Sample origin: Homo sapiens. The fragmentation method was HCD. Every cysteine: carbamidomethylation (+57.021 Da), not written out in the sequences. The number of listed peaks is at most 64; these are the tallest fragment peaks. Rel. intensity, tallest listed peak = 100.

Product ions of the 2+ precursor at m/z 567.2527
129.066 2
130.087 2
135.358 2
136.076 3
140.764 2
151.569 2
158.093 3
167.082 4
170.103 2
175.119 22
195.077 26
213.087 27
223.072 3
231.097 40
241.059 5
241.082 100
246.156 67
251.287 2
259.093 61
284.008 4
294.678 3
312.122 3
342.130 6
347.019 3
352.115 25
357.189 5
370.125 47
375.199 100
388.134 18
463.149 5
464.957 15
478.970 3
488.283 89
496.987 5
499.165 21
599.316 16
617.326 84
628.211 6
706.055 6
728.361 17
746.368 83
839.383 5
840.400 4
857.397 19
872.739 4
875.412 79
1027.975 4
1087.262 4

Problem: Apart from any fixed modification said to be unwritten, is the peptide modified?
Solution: No.

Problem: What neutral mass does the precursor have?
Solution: 1132.491 Da, found by subtracting 1.00728 from the m/z and multiplying the difference by 2.

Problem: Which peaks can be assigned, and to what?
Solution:
| m/z | ion |
|---|---|
| 175.119 | y1 +R |
| 246.156 | y2 +A |
| 375.199 | y3 +E |
| 488.283 | y4 +I |
| 617.326 | y5 +E |
| 746.368 | y6 +E |
| 875.412 | y7 +E |
| 259.093 | b2 +EE |
| 388.134 | b3 +E |
| 158.093 | y1-NH3 |
| 357.189 | y3-H2O |
| 599.316 | y5-H2O |
| 728.361 | y6-H2O |
| 857.397 | y7-H2O |
| 241.082 | b2-H2O |
| 370.125 | b3-H2O |
| 499.165 | b4-H2O |
| 628.211 | b5-H2O |
| 231.097 | a2 |

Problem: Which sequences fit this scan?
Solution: EEEEEIEAR (very strong)